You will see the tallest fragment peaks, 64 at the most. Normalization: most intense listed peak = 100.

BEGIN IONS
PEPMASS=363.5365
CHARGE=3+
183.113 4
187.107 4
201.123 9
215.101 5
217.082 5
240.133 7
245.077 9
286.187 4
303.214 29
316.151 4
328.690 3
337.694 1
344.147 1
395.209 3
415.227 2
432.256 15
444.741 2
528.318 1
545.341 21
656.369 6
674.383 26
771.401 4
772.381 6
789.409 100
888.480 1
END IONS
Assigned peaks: 674.383 -> y6+; 789.409 -> y7+ +D; 888.480 -> y8+ +V; 201.123 -> b2+ +LS; 415.227 -> b4+ +VD; 217.082 -> y2-H2O+; 656.369 -> y6-H2O+; 771.401 -> y7-H2O+; 772.381 -> y7-NH3+; 183.113 -> b2-H2O+
Assignment: LSVDVNILES (confidence 30%) or TVYRHEKR (confidence 25%)
More than one sequence is compatible with the scan.
Precursor neutral mass: 1087.588 Da

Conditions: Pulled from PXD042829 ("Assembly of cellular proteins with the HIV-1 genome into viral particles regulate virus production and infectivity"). Organism(s): Homo sapiens. Proteins were proteolysed with trypsin. The mass spectrometer used for acquisition was Q Exactive. Fragment m/z values are singly charged equivalents where a charge could be assigned, and as recorded otherwise.